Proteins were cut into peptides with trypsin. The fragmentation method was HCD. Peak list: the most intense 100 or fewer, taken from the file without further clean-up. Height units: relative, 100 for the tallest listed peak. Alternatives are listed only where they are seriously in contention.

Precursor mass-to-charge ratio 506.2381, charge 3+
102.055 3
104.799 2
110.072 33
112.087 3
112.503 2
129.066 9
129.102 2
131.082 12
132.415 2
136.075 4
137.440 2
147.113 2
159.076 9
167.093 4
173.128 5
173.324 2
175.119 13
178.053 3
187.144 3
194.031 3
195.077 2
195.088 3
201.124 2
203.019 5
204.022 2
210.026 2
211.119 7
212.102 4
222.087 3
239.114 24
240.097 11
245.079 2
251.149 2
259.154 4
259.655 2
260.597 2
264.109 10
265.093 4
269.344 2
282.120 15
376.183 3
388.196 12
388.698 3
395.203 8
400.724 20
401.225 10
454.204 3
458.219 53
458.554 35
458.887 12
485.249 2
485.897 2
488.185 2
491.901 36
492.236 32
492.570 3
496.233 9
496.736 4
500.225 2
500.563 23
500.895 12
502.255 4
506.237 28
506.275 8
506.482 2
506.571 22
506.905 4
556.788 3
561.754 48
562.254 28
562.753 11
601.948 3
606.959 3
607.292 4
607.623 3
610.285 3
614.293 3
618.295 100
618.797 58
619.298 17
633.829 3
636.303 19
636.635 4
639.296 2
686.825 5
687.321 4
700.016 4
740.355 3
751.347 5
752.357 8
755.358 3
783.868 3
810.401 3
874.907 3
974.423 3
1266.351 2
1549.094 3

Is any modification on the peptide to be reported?
Yes. On the peptide: carbamylation on the N-terminus.

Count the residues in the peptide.
Length: 11 residues.

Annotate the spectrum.
175.119 y1, 259.154 y3++, 388.196 y5++, 496.233 y7++, 561.754 y8++, 618.295 y9++, 686.825 y10++, 458.219 y10+++, 282.120 b2, 395.203 b3, 264.109 b2-H2O, 500.563 p-NH3+++, 506.237 p+++, 251.149 internal HL, 102.055 imm. E, 110.072 imm. H, 112.087 imm. R-NH3, 259.655 y3++ iso1, 388.698 y5++ iso1, 458.554 y10+++ iso1, 458.887 y10+++ iso2, 496.736 y7++ iso1, 500.895 p-NH3+++ iso1, 506.571 p+++ iso1, 506.905 p+++ iso2, 562.254 y8++ iso1, 562.753 y8++ iso2, 618.797 y9++ iso1, 619.298 y9++ iso2, 687.321 y10++ iso1

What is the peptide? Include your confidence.
(+43.01)-THLMSEEEWRR [0.99]